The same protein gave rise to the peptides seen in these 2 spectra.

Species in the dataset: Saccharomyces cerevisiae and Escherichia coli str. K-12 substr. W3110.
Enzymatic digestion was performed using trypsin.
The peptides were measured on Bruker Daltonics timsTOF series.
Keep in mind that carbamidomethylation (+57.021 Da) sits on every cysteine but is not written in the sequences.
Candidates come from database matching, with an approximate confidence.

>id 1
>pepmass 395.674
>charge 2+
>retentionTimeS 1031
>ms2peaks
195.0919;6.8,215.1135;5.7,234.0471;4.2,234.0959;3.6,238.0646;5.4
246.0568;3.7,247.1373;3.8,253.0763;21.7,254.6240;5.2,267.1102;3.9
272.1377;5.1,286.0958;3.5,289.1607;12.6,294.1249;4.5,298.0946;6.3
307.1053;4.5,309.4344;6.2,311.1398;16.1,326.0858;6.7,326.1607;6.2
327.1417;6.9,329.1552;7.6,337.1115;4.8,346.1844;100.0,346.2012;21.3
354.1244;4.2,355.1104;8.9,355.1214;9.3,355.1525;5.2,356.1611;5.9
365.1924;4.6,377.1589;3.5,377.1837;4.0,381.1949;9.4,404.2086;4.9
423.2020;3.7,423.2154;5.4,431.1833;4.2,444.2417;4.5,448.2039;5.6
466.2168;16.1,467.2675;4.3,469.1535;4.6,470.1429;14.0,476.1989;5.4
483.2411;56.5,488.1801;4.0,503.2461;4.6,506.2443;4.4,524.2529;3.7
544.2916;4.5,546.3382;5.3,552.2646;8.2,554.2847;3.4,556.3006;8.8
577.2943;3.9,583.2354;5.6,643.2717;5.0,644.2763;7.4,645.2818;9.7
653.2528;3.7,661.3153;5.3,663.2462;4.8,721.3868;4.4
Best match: FCHGGGR
Certainty: 98%
Runners-up: none in contention
Labelled peaks:
m/z 215.1135: y2-NH3
m/z 272.1377: y3-NH3
m/z 289.1607: y3
m/z 329.1552: y4-NH3
m/z 346.1844: y4
m/z 355.1214: internal-CHG
m/z 466.2168: y5-NH3
m/z 483.2411: y5
m/z 643.2717: y6

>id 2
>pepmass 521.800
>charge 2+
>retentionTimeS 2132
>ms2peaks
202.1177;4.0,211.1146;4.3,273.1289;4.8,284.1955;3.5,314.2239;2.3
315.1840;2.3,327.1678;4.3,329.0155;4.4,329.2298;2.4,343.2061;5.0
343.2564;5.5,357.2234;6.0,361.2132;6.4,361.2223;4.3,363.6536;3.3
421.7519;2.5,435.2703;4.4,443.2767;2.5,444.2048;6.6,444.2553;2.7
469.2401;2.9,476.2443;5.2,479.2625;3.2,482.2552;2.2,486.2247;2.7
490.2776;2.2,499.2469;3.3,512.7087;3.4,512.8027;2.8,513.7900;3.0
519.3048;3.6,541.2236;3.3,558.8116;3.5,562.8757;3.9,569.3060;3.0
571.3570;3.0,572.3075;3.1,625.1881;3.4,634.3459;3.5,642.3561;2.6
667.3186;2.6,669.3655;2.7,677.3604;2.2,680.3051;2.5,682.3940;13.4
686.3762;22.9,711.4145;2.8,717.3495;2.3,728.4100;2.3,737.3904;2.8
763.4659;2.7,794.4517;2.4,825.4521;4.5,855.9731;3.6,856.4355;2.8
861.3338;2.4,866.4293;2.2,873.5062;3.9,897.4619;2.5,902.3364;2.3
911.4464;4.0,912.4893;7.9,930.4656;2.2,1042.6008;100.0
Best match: LSRPIDVSR
Certainty: 95%
Runners-up: none in contention
Labelled peaks:
m/z 329.2298: a3
m/z 343.2061: y3-H2O
m/z 357.2234: b3
m/z 361.2223: y3
m/z 421.7519: y7^2
m/z 476.2443: y4
m/z 512.8027: prec-H2O^2
m/z 572.3075: y5-NH3
m/z 669.3655: y6-NH3
m/z 682.3940: b6
m/z 686.3762: y6
m/z 825.4521: y7-NH3
m/z 912.4893: y8-NH3
m/z 1042.6008: prec

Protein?
Phosphoserine aminotransferase (serC, Q8XEA7, Escherichia coli).

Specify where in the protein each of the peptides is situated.
FCHGGGR (71-77), LSRPIDVSR (180-188).

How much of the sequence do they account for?
Covered residues: 16/362 (4%).